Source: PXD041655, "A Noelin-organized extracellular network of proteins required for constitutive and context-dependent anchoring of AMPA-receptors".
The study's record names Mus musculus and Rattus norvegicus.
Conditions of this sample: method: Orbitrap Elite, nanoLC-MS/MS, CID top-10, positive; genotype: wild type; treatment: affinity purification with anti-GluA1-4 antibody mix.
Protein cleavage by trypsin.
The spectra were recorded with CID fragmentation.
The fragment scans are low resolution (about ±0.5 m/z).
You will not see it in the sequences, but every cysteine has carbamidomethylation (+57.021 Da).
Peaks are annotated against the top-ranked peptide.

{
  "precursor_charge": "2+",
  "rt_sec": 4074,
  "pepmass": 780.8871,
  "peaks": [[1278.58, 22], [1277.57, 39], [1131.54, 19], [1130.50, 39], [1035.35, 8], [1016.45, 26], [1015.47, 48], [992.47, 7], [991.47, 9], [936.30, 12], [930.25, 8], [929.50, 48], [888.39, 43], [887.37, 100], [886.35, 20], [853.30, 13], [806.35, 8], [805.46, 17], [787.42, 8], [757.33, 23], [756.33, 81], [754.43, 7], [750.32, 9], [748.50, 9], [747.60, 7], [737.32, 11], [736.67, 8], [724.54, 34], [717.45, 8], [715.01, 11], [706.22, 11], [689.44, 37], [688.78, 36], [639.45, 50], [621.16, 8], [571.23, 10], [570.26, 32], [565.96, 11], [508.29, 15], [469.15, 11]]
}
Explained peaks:
469.15 y3+
570.26 y4+
756.33 y5+
887.37 y6+
1015.47 y7+
508.29 y7++
1130.50 y8+
565.96 y8++
1277.57 y9+
639.45 y9++
688.78 y10++
724.54 y11++
805.46 b7+
991.47 b8+
787.42 b7-H2O+
571.23 y4+ 13C
757.33 y5+ 13C
806.35 b7+ 13C
888.39 y6+ 13C
992.47 b8+ 13C
1016.45 y7+ 13C
1131.54 y8+ 13C
1278.58 y9+ 13C
Putative peptide: IAVFDKMWTYMR (0.99)
Modified residues: none
Theoretical neutral mass: 1559.7629 Da
Mass error: -2.1 ppm
Bond coverage: 9 of 11
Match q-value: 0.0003